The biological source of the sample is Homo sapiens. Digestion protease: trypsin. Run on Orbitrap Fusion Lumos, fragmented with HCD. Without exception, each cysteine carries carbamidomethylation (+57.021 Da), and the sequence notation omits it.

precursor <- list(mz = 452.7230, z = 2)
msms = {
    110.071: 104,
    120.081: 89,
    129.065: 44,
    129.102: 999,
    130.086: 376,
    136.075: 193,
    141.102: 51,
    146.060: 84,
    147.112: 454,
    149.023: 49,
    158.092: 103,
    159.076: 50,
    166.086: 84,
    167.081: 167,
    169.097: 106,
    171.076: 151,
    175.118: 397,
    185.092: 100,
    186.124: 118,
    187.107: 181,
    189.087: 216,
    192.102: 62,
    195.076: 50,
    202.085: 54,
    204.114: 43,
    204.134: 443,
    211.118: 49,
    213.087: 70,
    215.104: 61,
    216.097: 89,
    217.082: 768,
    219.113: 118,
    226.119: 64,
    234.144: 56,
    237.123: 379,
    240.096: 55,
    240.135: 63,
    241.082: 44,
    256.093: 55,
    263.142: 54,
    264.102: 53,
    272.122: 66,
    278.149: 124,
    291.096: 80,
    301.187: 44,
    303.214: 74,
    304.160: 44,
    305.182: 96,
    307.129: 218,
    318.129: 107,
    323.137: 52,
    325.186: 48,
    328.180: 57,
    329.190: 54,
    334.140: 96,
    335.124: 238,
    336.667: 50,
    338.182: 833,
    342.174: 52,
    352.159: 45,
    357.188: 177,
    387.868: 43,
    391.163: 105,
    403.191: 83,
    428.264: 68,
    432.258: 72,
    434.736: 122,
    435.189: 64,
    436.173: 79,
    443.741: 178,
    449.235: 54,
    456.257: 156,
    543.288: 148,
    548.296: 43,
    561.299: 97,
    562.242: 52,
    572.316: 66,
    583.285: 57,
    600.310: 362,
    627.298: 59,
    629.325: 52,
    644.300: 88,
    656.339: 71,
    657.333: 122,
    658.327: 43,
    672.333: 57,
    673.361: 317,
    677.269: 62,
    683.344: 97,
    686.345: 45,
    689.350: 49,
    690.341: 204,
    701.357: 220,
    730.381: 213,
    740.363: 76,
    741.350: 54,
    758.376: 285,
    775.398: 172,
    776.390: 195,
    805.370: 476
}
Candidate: VDEEERK - 99%
Mods: none | Elemental formula: C36H61N11O16 | Intensity explained: 24% | Bonds covered: 6 of 6 | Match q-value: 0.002 | From protein: Poly(A)-specific ribonuclease PARN (PARN, O95453) | Organism: Homo sapiens | Neutral mass: 903.431 Da
Fragment assignments: 129.102 = y1-H2O+; 130.086 = y1-NH3+; 147.112 = y1+; 187.107 = a2+; 215.104 = b2+; 303.214 = y2+; 336.667 = y5-H2O++; 403.191 = y6++; 432.258 = y3+; 543.288 = y4-H2O+; 561.299 = y4+; 672.333 = y5-H2O+; 690.341 = y5+; 805.370 = y6+